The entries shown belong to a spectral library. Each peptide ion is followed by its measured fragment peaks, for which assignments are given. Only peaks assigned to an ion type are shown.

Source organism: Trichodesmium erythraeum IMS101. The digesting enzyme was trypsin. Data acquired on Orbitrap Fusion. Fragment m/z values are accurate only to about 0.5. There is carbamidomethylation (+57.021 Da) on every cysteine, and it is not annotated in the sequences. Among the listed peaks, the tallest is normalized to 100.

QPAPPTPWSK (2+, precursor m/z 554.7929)
147.1	22	y(1)
208.1	33	b(2)-H2O
216.1	11	y(2)-H2O
226.1	11	b(2)
234.2	40	y(2)
279.1	17	b(3)-H2O
358.2	13	y(6)++
397.7	8	y(7)-H2O++
406.7	67	y(7)++
420.2	12	y(3)
517.2	100	y(4)
545.8	49	precursor-H2O++
574.3	44	b(6)-H2O
618.3	17	y(5)
697.3	14	y(6)-H2O
715.4	79	y(6)
716.4	26	y(6) M+1
794.4	8	y(7)-H2O
812.4	80	y(7)
813.4	31	y(7) M+1
857.4	15	b(8)-H2O
883.5	28	y(8)
884.5	14	y(8) M+1
ID confidence: almost certain

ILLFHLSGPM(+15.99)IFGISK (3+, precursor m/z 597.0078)
147.1	13	y(1)
199.2	100	a(2)
227.1	45	b(2)
234.2	52	y(2)
347.2	10	y(3)
404.2	34	y(4)
405.2	9	y(4) M+1
454.7	10	y(8)++
483.2	12	y(9)++
551.3	59	y(5)
552.3	11	y(5) M+1
619.8	17	b(11)++
624.3	20	b(5)
651.8	11	y(12)++
664.3	27	y(6)
737.4	10	b(6)
838.9	9	y(15)++
881.5	15	b(8)
965.5	10	y(9)
1052.5	45	y(10)
1053.5	18	y(10) M+1
1125.5	10	b(10)
1126.5	9	b(10) M+1
1165.6	23	y(11)
1166.5	15	y(11) M+1
ID confidence: almost certain

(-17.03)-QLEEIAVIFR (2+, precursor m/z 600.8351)
158.1	4	y(1)-NH3
175.1	16	y(1)
197.1	14	a(2)
225.2	12	b(2)
305.2	12	y(2)-NH3
322.2	19	y(2)
326.1	13	a(3)
354.1	27	b(3)
355.2	6	b(3) M+1
435.3	34	y(3)
436.3	11	y(3) M+1
465.1	5	b(4)-H2O
483.2	28	b(4)
534.3	33	y(4)
535.3	14	y(4) M+1
568.2	7	a(5)
596.3	10	b(5)
605.3	100	y(5)
667.3	6	b(6)
718.4	30	y(6)
719.5	13	y(6) M+1
847.5	11	y(7)
959.5	3	y(8)-NH3
ID confidence: almost certain

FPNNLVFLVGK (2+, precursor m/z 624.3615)
147.1	81	y(1)
204.1	67	y(2)
245.2	99	b(2)
303.1	95	y(3)
398.2	59	y(4)-H2O
550.8	77	y(10)++
563.4	82	y(5)
662.3	87	y(6)
685.3	59	b(6)
775.5	100	y(7)
ID confidence: almost certain